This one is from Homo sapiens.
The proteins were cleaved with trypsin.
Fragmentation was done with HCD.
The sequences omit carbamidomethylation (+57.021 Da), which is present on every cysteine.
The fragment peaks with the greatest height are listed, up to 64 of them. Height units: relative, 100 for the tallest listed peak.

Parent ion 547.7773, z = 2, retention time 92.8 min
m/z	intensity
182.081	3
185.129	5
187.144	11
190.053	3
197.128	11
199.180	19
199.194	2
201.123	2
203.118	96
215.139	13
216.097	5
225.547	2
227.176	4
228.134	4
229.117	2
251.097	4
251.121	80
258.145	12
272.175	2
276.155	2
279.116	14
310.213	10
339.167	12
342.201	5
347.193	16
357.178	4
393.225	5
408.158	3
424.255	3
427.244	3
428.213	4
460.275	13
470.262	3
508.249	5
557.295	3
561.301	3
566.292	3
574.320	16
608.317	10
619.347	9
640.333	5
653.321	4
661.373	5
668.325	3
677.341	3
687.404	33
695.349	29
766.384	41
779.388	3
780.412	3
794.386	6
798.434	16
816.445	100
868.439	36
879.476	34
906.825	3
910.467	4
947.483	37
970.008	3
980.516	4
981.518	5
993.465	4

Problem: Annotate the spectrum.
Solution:
| m/z | ion |
|---|---|
| 185.129 | internal LA |
| 228.134 | internal LN |
| 251.121 | a2 |
| 258.145 | y2-H2O |
| 276.155 | y2 |
| 279.116 | b2 |
| 339.167 | internal ELN-H2O |
| 347.193 | y3 |
| 357.178 | internal ELN |
| 408.158 | b3 |
| 428.213 | internal NLAQ[+0.9840] |
| 460.275 | y4 |
| 470.262 | internal ELNL |
| 557.295 | y5-NH3 |
| 574.320 | y5 |
| 687.404 | y6 |
| 798.434 | y7-H2O |
| 816.445 | y7 |
| 947.483 | y8 |

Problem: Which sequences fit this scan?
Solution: FMELNLAQ[+0.9840]K (0.99)
Likely co-fragmented peptide: LTLASFTQGR/2 at m/z 547.30, with b2 215.139, y5 608.317, y6 695.349, y7 766.384, y9 980.516